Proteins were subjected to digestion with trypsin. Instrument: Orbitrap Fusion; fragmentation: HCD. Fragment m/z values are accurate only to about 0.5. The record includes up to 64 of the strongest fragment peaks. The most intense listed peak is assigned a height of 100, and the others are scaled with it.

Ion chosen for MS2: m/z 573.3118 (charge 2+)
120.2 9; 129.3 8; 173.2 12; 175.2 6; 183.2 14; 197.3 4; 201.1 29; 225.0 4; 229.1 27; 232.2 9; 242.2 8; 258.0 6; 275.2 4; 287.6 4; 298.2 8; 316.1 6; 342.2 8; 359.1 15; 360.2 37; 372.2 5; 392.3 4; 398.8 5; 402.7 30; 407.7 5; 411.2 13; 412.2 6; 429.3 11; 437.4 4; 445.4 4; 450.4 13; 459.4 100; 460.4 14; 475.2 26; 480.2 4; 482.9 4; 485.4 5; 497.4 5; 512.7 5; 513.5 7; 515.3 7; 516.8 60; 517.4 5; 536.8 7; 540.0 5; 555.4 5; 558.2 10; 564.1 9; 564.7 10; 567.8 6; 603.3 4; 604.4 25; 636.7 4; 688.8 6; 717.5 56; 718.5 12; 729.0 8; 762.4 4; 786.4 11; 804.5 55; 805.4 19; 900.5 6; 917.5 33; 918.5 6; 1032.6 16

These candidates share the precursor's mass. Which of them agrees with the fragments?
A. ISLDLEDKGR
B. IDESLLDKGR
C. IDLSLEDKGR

C

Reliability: 99%
Ion assignments:
y1 175.2
a2 201.1
b2 229.1
y2 232.2
y6++ 359.1
y3 360.2
y7++ 402.7
b4-H2O 411.2
b4 429.3
y8-H2O++ 450.4
y8++ 459.4
y4 475.2
y9++ 516.8
p-H2O++ 564.1
y5 604.4
y6 717.5
y6 M+1 718.5
b7 786.4
y7 804.5
y7 M+1 805.4
y8-NH3 900.5
y8 917.5
y8 M+1 918.5
y9 1032.6